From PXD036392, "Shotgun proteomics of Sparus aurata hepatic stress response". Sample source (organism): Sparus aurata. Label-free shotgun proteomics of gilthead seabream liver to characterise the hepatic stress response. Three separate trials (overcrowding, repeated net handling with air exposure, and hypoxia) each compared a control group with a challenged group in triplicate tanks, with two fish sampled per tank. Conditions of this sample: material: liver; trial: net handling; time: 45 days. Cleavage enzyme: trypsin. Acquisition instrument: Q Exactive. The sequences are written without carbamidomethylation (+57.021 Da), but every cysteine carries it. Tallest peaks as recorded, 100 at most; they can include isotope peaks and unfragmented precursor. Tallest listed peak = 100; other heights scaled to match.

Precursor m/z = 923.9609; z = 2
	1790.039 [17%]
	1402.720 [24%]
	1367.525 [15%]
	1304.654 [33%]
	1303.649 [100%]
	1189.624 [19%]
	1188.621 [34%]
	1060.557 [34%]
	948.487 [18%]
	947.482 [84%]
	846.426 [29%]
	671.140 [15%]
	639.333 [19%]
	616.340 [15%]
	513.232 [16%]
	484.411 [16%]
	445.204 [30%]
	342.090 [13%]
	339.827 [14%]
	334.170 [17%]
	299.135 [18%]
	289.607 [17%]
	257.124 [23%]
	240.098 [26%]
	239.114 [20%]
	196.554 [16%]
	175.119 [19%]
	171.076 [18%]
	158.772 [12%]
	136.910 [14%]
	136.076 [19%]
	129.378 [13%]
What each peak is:
- 175.119: y1 +R
- 616.340: y5
- 846.426: y7 +TE
- 947.482: y8 +T
- 1060.557: y9 +L
- 1188.621: y10 +Q
- 1303.649: y11 +D
- 1402.720: y12 +V
- 445.204: b4
- 171.076: b2-H2O
- 299.135: b3-H2O
- 257.124: internal-QQ
- 948.487: y8 isotope
- 1189.624: y10 isotope
- 1304.654: y11 isotope
Ranking:
1. STQQVDQLTTELQAER (confident, 99%)
Formula: C75H127N23O31; Bond coverage: 8 of 15; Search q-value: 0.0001; Source protein: Myosin, heavy chain 11a, smooth muscle (MYH11, A0A671WNR2); Position in protein: 1765-1780